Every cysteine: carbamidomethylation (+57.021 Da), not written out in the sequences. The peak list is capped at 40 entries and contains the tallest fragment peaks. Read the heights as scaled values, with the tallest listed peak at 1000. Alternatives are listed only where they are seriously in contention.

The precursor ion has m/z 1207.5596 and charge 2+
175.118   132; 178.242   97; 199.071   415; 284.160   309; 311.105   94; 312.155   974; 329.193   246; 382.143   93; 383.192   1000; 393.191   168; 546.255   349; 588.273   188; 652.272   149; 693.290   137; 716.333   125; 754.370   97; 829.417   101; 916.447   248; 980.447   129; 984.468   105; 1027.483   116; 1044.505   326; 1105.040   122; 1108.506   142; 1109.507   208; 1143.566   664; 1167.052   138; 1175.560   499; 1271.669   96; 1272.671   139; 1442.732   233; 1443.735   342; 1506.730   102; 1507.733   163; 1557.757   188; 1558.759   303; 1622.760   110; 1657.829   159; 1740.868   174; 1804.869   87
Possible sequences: no peptide assigned
Neutral mass: 2413.105 Da

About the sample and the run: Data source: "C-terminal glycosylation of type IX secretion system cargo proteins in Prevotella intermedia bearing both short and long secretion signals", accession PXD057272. The analysed material came from Prevotella intermedia ATCC 25611 = DSM 20706. Sample details: strain: ATCC 25611; medium: brain-heart infusion and tryptic soy broth with hemin, vitamin K and cysteine; time: 24 h growth. The enzyme used for digestion was trypsin. MS used: Orbitrap Fusion Lumos.